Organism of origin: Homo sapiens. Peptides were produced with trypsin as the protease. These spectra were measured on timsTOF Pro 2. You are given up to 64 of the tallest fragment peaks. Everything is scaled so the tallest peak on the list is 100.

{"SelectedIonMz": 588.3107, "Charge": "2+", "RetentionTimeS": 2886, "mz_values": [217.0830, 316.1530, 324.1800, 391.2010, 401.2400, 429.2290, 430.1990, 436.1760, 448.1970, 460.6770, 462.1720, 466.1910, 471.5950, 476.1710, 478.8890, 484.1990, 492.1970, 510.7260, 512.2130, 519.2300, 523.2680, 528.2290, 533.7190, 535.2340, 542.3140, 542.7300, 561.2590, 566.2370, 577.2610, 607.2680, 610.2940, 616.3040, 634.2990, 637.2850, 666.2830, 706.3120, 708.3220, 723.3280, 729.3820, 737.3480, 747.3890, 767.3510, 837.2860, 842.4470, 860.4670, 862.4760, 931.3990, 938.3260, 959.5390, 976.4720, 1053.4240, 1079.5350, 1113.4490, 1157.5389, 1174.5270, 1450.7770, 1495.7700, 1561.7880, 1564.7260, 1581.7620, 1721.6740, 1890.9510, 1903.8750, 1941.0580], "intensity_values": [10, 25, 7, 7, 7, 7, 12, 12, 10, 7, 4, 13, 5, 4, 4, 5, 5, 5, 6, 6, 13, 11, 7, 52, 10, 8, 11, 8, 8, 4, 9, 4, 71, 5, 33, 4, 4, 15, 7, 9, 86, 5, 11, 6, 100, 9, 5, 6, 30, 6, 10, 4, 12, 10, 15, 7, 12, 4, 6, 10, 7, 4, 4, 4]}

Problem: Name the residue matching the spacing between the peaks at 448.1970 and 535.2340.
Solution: The spacing of 87.0370 matches serine (S), whose residue mass is 87.0320.

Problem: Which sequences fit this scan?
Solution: SEVLLVSEDGK
Reliability: 99%

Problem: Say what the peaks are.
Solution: [(217.0830, "b2"), (316.1530, "b3"), (401.2400, "a4"), (429.2290, "b4"), (430.1990, "y4-H2O"), (448.1970, "y4"), (535.2340, "y5"), (542.3140, "b5"), (616.3040, "y6-H2O"), (634.2990, "y6"), (729.3820, "y7-H2O"), (747.3890, "y7"), (842.4470, "y8-H2O"), (860.4670, "y8"), (959.5390, "y9")]

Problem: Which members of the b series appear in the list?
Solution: b2, b3, b4 and b5.